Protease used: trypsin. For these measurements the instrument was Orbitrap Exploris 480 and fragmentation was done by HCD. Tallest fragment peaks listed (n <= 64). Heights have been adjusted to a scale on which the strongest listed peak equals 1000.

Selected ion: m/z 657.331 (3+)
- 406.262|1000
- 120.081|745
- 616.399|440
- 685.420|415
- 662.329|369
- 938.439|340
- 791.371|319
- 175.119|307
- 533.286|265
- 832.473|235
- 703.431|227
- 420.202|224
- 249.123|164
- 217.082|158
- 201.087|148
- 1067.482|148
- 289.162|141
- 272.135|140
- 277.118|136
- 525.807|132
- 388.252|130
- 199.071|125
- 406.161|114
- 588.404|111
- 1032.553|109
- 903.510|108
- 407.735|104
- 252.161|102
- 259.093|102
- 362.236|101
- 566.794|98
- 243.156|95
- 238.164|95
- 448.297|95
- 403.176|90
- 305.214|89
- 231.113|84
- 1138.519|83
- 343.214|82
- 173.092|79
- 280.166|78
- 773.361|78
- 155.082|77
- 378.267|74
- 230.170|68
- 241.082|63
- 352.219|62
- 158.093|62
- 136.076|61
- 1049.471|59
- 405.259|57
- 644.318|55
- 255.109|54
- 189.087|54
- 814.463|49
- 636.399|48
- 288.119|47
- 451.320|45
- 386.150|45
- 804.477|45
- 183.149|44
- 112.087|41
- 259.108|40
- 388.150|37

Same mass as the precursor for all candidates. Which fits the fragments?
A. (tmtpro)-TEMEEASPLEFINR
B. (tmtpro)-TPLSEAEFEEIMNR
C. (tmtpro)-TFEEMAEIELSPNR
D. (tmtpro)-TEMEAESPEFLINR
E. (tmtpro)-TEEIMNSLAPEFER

Choice B, (tmtpro)-TPLSEAEFEEIMNR.

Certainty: very strong, 99%
Explained peaks: 112.087 R-NH3 immonium, 120.081 F immonium, 158.093 y1-NH3, 173.092 internal EA-CO, 175.119 y1, 189.087 internal SE-CO, 199.071 internal SE-H2O, 201.087 internal EA, 217.082 internal SE, 241.082 internal EE-H2O, 249.123 internal EF-CO, 259.093 internal EE, 259.108 internal EF-H2O, 272.135 y2-NH3, 277.118 internal EF, 288.119 internal SEA, 289.162 y2, 305.214 whole tag, 378.267 a1, 388.150 internal EFE-H2O, 403.176 y3-NH3, 406.161 internal EFE, 406.262 b1, 420.202 y3, 533.286 y4, 588.404 a3, 616.399 b3, 644.318 y5-H2O, 662.329 y5, 685.420 b4-H2O, 703.431 b4, 773.361 y6-H2O, 791.371 y6, 804.477 a5, 814.463 b5-H2O, 832.473 b5, 903.510 b6, 938.439 y7, 1032.553 b7, 1049.471 y8-H2O, 1067.482 y8, 1138.519 y9